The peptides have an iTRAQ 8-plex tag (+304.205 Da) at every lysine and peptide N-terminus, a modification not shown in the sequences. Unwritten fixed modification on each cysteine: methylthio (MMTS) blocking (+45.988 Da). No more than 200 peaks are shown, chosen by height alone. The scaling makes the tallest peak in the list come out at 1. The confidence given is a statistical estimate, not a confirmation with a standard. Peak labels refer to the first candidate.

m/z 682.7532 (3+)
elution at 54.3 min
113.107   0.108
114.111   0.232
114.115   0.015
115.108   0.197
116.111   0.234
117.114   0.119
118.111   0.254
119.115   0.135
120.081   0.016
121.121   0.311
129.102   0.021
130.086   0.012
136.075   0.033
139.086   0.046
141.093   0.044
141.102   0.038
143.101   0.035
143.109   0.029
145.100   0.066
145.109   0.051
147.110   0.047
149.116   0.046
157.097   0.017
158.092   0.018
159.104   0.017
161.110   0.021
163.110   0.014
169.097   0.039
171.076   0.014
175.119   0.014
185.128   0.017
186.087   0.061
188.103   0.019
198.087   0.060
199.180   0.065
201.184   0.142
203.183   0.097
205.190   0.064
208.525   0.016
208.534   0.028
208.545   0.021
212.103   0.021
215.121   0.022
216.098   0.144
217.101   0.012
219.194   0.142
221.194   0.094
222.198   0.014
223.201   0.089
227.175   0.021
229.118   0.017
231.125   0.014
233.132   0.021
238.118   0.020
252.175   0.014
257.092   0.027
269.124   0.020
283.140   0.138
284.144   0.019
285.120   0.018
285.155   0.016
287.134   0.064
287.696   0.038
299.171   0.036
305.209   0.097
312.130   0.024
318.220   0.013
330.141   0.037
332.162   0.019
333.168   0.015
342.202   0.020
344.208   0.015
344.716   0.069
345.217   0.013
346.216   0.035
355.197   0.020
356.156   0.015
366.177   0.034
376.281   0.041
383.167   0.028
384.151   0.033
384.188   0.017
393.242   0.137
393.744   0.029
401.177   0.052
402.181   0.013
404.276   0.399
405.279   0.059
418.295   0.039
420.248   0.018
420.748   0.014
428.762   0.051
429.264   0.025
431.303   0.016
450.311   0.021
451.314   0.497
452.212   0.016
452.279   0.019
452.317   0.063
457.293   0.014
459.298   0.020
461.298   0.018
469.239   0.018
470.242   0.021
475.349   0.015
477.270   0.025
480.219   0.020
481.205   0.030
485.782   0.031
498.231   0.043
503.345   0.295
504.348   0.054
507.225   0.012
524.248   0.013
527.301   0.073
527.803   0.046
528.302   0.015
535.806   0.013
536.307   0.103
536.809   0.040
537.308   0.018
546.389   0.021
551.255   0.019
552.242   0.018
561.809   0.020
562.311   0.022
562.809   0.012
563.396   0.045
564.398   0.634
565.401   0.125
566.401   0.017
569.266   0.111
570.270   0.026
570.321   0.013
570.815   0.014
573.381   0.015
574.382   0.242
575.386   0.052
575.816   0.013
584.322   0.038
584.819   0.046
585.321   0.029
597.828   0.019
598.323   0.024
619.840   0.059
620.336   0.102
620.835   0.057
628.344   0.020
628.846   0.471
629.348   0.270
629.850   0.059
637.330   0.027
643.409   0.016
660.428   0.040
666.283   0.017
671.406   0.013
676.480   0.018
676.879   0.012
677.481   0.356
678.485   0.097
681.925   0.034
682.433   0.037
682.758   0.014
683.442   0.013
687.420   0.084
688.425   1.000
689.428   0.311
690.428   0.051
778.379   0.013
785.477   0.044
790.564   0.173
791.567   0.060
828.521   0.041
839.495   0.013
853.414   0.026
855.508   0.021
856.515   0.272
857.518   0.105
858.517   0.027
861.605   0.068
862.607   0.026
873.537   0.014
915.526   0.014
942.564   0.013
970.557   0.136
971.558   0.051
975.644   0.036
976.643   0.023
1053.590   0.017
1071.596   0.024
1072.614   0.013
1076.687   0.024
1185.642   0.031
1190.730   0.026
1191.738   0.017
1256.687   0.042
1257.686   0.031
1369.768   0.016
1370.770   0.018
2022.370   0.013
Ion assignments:
| m/z | ion |
|---|---|
| 451.31 | y1 +K |
| 564.40 | y2 +L |
| 677.48 | y3 +I |
| 790.56 | y4 +L |
| 861.61 | y5 +A |
| 431.30 | y5^2 |
| 975.64 | y6 +N |
| 1076.69 | y7 +T |
| 1190.73 | y8 +N |
| 404.28 | b1 +V |
| 503.35 | b2 +V |
| 574.38 | b3 +A |
| 688.43 | b4 +N |
| 785.48 | b5 +P |
| 856.52 | b6 +A |
| 970.56 | b7 +N |
| 1071.60 | b8 +T |
| 1185.64 | b9 +N |
| 1256.69 | b10 +A |
| 1369.77 | b11 +L |
| 839.50 | b6-NH3 |
| 1053.59 | b8-H2O |
| 376.28 | a1 |
| 475.35 | a2 |
| 546.39 | a3 |
| 660.43 | a4 |
| 828.52 | a6 |
| 942.56 | a7 |
| 141.10 | internal PA-CO |
| 158.09 | internal AN-CO |
| 169.10 | internal PA |
| 185.13 | internal AL |
| 186.09 | internal AN |
| 188.10 | internal NT-CO |
| 198.09 | internal NT-H2O |
| 199.18 | internal LI-CO |
| 212.10 | internal NP |
| 216.10 | internal NT |
| 227.18 | internal LI |
| 269.12 | internal ANT-H2O |
| 283.14 | internal ANP |
| 285.16 | internal VAN |
| 287.13 | internal ANT |
| 299.17 | internal NAL |
| 384.19 | internal PANT |
| 401.18 | internal ANTN |
| 569.27 | internal PANTNA |
| 305.21 | intact tag |
| 113.11 | reporter |
| 114.11 | reporter |
| 114.12 | reporter |
| 115.11 | reporter |
| 116.11 | reporter |
| 117.11 | reporter |
| 118.11 | reporter |
| 119.12 | reporter |
| 121.12 | reporter |
| 217.10 | internal NT M+1 |
| 284.14 | internal ANP M+1 |
| 402.18 | internal ANTN M+1 |
| 405.28 | b1 M+1 |
| 452.32 | y1 M+1 |
| 504.35 | b2 M+1 |
| 565.40 | y2 M+1 |
| 566.40 | y2 M+2 |
| 570.27 | internal PANTNA M+1 |
| 575.39 | b3 M+1 |
| 678.49 | y3 M+1 |
| 689.43 | b4 M+1 |
| 690.43 | b4 M+2 |
| 791.57 | y4 M+1 |
| 857.52 | b6 M+1 |
| 858.52 | b6 M+2 |
| 862.61 | y5 M+1 |
| 971.56 | b7 M+1 |
| 976.64 | y6 M+1 |
| 1191.74 | y8 M+1 |
| 1257.69 | b10 M+1 |
| 1370.77 | b11 M+1 |
Shortlist:
1) VVANPANTNALILK (prob. 99%)
Molecular formula: C78[13C]14H160N24[15N]2O25
Precursor error: -3.9 ppm
Intensity explained: 65%
Bond coverage: 13 of 13
Cleavage: one end was not made by the enzyme
Order not fixed by the main ion series: none

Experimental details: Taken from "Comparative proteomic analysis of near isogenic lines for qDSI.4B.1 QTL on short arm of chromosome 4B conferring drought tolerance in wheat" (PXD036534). Taxonomy: Triticum aestivum. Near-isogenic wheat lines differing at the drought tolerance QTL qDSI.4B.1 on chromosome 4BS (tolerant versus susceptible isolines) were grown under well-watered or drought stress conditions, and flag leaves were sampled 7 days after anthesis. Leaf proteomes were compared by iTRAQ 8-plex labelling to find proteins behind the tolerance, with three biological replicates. The sample: strain: near-isogenic line pair qDSI.4B.1-8; material: flag leaf; time: 7 days after anthesis; fraction: 8. The peptides result from digestion with trypsin. Which instrument? Q Exactive HF.